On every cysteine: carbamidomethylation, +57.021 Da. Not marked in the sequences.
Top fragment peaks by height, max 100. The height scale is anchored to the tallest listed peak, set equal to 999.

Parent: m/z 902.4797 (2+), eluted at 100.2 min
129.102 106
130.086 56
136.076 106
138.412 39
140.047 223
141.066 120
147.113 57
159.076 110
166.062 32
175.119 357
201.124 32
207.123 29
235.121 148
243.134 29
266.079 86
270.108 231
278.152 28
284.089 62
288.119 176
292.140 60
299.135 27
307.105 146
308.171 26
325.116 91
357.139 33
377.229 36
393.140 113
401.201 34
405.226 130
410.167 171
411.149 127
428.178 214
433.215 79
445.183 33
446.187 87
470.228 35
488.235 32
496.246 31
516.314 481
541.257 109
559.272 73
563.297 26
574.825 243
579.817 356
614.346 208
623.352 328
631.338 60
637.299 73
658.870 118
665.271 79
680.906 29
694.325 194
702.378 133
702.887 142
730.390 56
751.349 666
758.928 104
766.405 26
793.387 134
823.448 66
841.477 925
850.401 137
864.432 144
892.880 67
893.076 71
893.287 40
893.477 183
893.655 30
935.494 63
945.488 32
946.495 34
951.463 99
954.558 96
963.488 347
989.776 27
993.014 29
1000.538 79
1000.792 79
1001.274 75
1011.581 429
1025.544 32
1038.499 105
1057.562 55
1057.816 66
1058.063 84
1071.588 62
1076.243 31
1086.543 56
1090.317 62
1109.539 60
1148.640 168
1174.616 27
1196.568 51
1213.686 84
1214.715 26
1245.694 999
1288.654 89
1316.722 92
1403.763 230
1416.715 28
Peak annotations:
- y1+ +R, 175.119
- y4+ +LLD, 516.314
- y5+ +D, 631.338
- y7+ +PL, 841.477
- y8+ +I, 954.558
- y9+ +G, 1011.581
- y10+ +H, 1148.640
- y10++, 574.825
- y11+ +P, 1245.694
- y11++, 623.352
- y12+ +A, 1316.722
- y12++, 658.870
- y13+ +S, 1403.763
- y13++, 702.378
- y14++ +I, 758.928
- y15++ +E, 823.448
- b2+ +GT, 159.076
- b3+ +E, 288.119
- b4+ +I, 401.201
- b5+ +S, 488.235
- b6+ +A, 559.272
- b8+ +PH, 793.387
- b9+ +G, 850.401
- b10+ +I, 963.488
- b13+ +PLD, 1288.654
- y11-H2O++, 614.346
- b2-H2O+, 141.066
- b3-H2O+, 270.108
- b5-H2O+, 470.228
- b6-H2O+, 541.257
- a10+, 935.494
- precursor-H2O++, 893.477
- int. IS, 201.124
- int. PH-CO, 207.123
- int. PH, 235.121
- int. EI, 243.134
- int. PHG, 292.140
- int. HGI, 308.171
- int. PHGI, 405.226
ID: GTEISAPHGIPLDLLDR, probability 0.99
Modified residues: none | Theoretical neutral mass: 1802.9527 Da | Precursor mass error: -4.3 ppm | Bond coverage: 12 of 16 | Precursor neutral mass: 1802.945 Da | Residues the ladder does not order: G1-T2, P11-L12, L14-D16
Further peaks fit a co-eluting peptide: GGGGSFGYSYGGGSGGGFSASSLGGGFGGGSR, charge 3, m/z 902.39; its peaks: y5+ 433.215, y8+ 694.325, y9+ 751.349, y10+ 864.432, y11+ 951.463, y12+ 1038.499, y13+ 1109.539, y14+ 1196.568

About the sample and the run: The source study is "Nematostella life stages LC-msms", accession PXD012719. organism=Nematostella vectensis. Proteins were proteolysed with trypsin. The spectra come from Q Exactive, and fragmentation was by HCD.